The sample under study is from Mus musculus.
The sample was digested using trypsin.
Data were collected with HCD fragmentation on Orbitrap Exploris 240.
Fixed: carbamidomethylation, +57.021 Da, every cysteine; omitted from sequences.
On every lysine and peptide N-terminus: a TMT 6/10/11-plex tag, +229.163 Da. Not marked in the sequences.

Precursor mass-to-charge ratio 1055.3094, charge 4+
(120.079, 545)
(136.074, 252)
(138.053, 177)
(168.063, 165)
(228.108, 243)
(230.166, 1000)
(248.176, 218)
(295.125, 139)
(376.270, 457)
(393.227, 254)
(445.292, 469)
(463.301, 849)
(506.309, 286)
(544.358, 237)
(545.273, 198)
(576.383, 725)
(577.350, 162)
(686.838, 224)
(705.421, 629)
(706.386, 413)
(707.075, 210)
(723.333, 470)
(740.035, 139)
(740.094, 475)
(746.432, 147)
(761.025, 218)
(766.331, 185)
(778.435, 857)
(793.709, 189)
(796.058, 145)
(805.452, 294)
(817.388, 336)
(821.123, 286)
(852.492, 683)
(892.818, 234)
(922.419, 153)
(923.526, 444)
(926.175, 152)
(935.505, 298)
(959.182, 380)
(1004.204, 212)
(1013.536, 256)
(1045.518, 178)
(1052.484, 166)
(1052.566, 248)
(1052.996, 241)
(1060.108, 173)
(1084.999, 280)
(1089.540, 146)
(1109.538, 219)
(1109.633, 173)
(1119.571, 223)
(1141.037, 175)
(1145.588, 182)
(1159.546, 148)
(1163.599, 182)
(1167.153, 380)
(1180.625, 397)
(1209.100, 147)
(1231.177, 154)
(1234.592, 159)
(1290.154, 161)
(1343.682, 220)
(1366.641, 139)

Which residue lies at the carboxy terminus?
K (lysine).

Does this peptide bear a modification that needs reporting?
The answer is no.

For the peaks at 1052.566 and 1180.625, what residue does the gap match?
Gap 128.059: glutamine (Q), residue mass 128.059.

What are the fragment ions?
{"y1 +K": 376.270, "y2 +S": 463.301, "y3 +I": 576.383, "y4 +E": 705.421, "y5 +F": 852.492, "y6 +A": 923.526, "y7 +E": 1052.566, "y8 +Q": 1180.625, "y9 +Y": 1343.682, "b1 +Y": 393.227, "b2 +L": 506.309, "b3 +A": 577.350, "b4 +E": 706.386, "b5 +V": 805.452, "b9": 1119.571, "b10 +D": 1234.592, "b14++": 1060.108, "b14+++": 707.075, "b15++ +V": 1109.633, "b15+++": 740.094, "b16++ +D": 1167.153, "b16+++": 778.435, "b17++ +Q": 1231.177, "b17+++": 821.123, "b19+++ +SQ": 892.818, "b20+++ +Q": 935.505, "b21+++ +A": 959.182, "b22+++ +Y": 1013.536, "y2-H2O": 445.292, "y8-NH3": 1163.599, "imm F": 120.079, "imm Y": 136.074, "cleaved tag": 230.166}

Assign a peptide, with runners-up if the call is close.
YLAEVAAGDDKKGIVDQSQQAYQEAFEISK - 0.99

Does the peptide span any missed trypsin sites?
Missed cleavage count: 2; located after K11 and K12.

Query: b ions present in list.
b1, b2, b3, b4, b5, b9, b10, b14, b15, b16, b17, b19, b20, b21 and b22.

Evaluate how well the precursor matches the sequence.
Calc. m/z 1055.3240, error -13.8 ppm.